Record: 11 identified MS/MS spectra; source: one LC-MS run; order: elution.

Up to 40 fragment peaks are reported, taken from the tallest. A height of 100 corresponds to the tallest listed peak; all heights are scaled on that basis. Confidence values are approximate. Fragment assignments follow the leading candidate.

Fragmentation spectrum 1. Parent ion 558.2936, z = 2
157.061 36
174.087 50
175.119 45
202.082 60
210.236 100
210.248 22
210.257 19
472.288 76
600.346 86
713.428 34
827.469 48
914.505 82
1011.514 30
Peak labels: a2 = 174.087; y1 = 175.119; b2 = 202.082; y4 = 472.288; y5 = 600.346; y6 = 713.428; y7 = 827.469; y8 = 914.505
Best match: NSSNLQSPLR
Probability: 99%
Molecular formula: C45H78N16O17 | Cleavages seen: 6 of 9 | Source protein: Adiponectin receptor protein (paqr-2, Q9N536)

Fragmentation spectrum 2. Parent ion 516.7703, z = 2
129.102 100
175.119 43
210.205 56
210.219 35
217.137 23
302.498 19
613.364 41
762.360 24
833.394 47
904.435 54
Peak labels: y1 = 175.119; y5 = 613.364; y6 = 762.360; y7 = 833.394; y8 = 904.435
Best match: KAAC(+45.99)PIVER
Probability: 99%
Molecular formula: C43H77N13O12S2 | Cleavages seen: 5 of 8 | Source protein: Small ribosomal subunit protein uS7 (rps-5, P49041)

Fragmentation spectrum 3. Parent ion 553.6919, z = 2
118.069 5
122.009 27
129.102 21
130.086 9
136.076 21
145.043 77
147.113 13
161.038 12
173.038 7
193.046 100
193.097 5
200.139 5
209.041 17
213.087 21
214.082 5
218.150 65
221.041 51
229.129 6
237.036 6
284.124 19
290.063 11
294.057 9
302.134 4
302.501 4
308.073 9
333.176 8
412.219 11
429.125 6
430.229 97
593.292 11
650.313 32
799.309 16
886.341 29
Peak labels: a1 = 122.009; y1-H2O = 129.102; y1-NH3 = 130.086; Imm-Y = 136.076; y1 = 147.113; a2 = 193.046; y2-H2O = 200.139; internal SC(+45.99)-CO = 209.041; internal PD = 213.087; y2 = 218.150; b2 = 221.041; internal SC(+45.99) = 237.036; internal PDA = 284.124; b3-H2O = 290.063; internal SC(+45.99)G = 294.057; b3 = 308.073; y3 = 333.176; y4-H2O = 412.219; y4 = 430.229; y5 = 593.292; y6 = 650.313; y7 = 799.309; y8 = 886.341
Best match: C(+45.99)ASC(+45.99)GYPDAK
Probability: 99%
Molecular formula: C43H67N11O15S4 | Cleavages seen: 8 of 9 | Source protein: Ribosomal protein L37 (rpl-37.1, O62388)

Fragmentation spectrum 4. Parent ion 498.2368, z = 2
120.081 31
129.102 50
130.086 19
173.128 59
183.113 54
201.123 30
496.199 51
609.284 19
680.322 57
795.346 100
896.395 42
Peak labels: a2 = 173.128; b2-H2O = 183.113; b2 = 201.123; y4 = 496.199; y5 = 609.284; y6 = 680.322; y7 = 795.346; y8 = 896.395
Best match: VTDALC(+45.99)ATR
Probability: 99%
Molecular formula: C39H70N12O14S2 | Cleavages seen: 5 of 8

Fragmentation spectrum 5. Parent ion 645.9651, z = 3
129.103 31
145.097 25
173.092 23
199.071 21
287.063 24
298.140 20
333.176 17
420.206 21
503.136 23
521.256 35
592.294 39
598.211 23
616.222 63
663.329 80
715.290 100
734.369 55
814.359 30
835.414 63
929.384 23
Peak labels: y1-H2O = 129.103; internal TA-CO = 145.097; internal TA = 173.092; b2 = 287.063; y3 = 333.176; y4 = 420.206; b4 = 503.136; y5 = 521.256; y6 = 592.294; b5-H2O = 598.211; b5 = 616.222; y7 = 663.329; b6 = 715.290; y8 = 734.369; b7 = 814.359; y9 = 835.414; b8 = 929.384
Best match: C(+45.99)HDTLVVDTATAAATSGEK
Probability: 99%
Molecular formula: C78H130N22O31S2 | Cleavages seen: 13 of 18 | Source protein: Ubiquitin-like protein 1-ribosomal protein eS31 fusion protein (rps-27A, P37165)

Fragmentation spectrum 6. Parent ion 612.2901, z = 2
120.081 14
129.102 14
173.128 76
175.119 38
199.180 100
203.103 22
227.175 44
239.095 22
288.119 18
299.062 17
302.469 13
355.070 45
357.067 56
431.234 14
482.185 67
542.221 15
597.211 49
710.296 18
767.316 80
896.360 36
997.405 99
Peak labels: y1 = 175.119; a2 = 199.180; b2 = 227.175; internal TEG = 288.119; y4 = 482.185; y5 = 597.211; y6 = 710.296; y7 = 767.316; y8 = 896.360; y9 = 997.405
Best match: LLTEGIDGC(+45.99)TR
Probability: 99%
Molecular formula: C49H86N14O18S2 | Cleavages seen: 7 of 10 | Source protein: BolA-like protein 3 (CELE_Y105E8A.11, Q9NEY7)

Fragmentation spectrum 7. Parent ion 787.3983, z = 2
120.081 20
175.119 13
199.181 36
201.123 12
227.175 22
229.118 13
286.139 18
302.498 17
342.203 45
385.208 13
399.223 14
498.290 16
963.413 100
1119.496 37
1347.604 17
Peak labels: y1 = 175.119; a2 = 199.181; internal ID-CO = 201.123; b2 = 227.175; internal ID = 229.118; internal DIG = 286.139; b3 = 342.203; internal DIGV = 385.208; internal IDIG = 399.223; y8 = 963.413; y10 = 1119.496; y12 = 1347.604
Best match: LIDIGVPC(+45.99)NNKGER
Probability: 90%
Molecular formula: C65H112N20O21S2 | Cleavages seen: 5 of 13 | Source protein: Small ribosomal subunit protein uS2 (rps-0, P46769)

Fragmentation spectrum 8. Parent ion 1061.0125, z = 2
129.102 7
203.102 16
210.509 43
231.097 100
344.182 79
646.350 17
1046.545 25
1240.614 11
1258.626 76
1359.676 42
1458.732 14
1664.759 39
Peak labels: y1-H2O = 129.102; a2 = 203.102; b2 = 231.097; b3 = 344.182; y6 = 646.350; y10 = 1046.545; y12-H2O = 1240.614; y12 = 1258.626; y13 = 1359.676; y14 = 1458.732; y16 = 1664.759
Best match: TEIIGC(+45.99)VTPDGTEINAGEKK
Probability: 90%
Molecular formula: C88H149N23O33S2 | Cleavages seen: 8 of 19

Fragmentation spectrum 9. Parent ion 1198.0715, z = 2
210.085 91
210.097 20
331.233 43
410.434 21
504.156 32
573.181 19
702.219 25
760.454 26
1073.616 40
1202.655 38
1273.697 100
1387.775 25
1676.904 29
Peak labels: y3 = 331.233; b5 = 504.156; b6-H2O = 573.181; b7-H2O = 702.219; y7 = 760.454; y10 = 1073.616; y11 = 1202.655; y12 = 1273.697
Best match: TDGDDSETSTIAEAEITNTIALK
Probability: 90%
Molecular formula: C98H163N25O44 | Cleavages seen: 6 of 22 | Source protein: Protein disulfide-isomerase 1 (pdi-1, Q17967)

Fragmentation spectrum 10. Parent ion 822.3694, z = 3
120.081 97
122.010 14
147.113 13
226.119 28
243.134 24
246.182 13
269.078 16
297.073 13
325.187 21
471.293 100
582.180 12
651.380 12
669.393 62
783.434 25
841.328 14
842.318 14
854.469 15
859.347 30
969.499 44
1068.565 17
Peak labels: Imm-F = 120.081; y1 = 147.113; internal PQ = 226.119; internal LE = 243.134; y2 = 246.182; internal C(+45.99)F-CO = 269.078; internal C(+45.99)F = 297.073; internal PQV = 325.187; y4 = 471.293; y6-H2O = 651.380; y6 = 669.393; y7 = 783.434; b8-H2O = 841.328; b8-NH3 = 842.318; y8 = 854.469; b8 = 859.347; y9 = 969.499; y10 = 1068.565
Best match: QNDDGSLELEC(+45.99)FVDANPTPQVK
Probability: 90%
Molecular formula: C103H161N27O39S2 | Cleavages seen: 9 of 21 | Source protein: Disorganized muscle protein 1 (dim-1, Q18066)

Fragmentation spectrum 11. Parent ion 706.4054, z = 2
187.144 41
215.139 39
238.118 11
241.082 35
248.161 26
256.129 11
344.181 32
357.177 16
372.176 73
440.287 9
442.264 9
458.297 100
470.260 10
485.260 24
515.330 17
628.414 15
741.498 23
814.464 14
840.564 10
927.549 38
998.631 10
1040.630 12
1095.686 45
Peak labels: internal LT-CO = 187.144; internal LT = 215.139; b2-H2O = 241.082; y2 = 248.161; a3 = 344.181; internal IEN = 357.177; b3 = 372.176; y4-H2O = 440.287; y4 = 458.297; internal IIEN = 470.260; b4 = 485.260; y7 = 814.464; y8 = 927.549; y9 = 1040.630
Best match: (+42.01)-TDLIIENIPLTK
Probability: 90%
Molecular formula: C64H110N14O21 | Cleavages seen: 5 of 11 | Source protein: CHK kinase-like domain-containing protein (C29F7.2, O17621)

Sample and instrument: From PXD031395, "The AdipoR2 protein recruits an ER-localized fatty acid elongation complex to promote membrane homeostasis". Species in the dataset: Caenorhabditis elegans and Homo sapiens. Experimental condition: material: whole worms; genotype: HA::PAQR-2 (endogenous tag); extract: anti-HA immunoprecipitate; method: Q Exactive HF, HCD. The protease here was trypsin. Fragment ions were generated by HCD.